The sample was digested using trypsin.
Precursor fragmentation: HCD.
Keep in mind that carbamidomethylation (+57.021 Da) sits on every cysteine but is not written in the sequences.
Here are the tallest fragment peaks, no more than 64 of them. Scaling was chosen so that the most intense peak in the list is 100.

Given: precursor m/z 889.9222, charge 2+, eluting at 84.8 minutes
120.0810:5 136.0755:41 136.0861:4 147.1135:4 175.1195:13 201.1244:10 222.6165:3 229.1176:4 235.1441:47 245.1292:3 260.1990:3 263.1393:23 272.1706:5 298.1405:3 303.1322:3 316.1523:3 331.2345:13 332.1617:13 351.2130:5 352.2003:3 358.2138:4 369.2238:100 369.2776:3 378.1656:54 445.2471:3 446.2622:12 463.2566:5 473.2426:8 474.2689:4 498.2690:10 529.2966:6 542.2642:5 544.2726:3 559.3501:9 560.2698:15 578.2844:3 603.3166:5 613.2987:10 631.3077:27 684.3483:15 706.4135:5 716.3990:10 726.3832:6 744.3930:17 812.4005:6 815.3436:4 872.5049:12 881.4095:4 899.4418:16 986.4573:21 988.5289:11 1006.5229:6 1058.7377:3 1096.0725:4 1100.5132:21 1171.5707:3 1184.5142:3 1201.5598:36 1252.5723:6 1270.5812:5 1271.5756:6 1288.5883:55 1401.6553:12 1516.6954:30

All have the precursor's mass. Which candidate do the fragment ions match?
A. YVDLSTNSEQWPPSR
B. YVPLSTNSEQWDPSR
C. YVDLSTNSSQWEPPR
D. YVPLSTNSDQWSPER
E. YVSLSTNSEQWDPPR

Option C.

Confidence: 99%
Assigned peaks: 136.0755 is Imm-Y, 175.1195 is y1, 201.1244 is internal LS, 229.1176 is internal DL, 235.1441 is a2, 245.1292 is b2-H2O, 263.1393 is b2, 272.1706 is y2, 298.1405 is internal DLS-H2O, 303.1322 is internal STN, 316.1523 is internal DLS, 351.2130 is y3-H2O, 352.2003 is y3-NH3, 369.2238 is y3, 378.1656 is b3, 473.2426 is b4-H2O, 498.2690 is y4, 560.2698 is b5-H2O, 578.2844 is b5, 684.3483 is y5, 812.4005 is y6, 881.4095 is precursor-NH3^2, 899.4418 is y7, 986.4573 is y8, 1100.5132 is y9, 1184.5142 is y10-NH3, 1201.5598 is y10, 1270.5812 is y11-H2O, 1271.5756 is y11-NH3, 1288.5883 is y11, 1401.6553 is y12, 1516.6954 is y13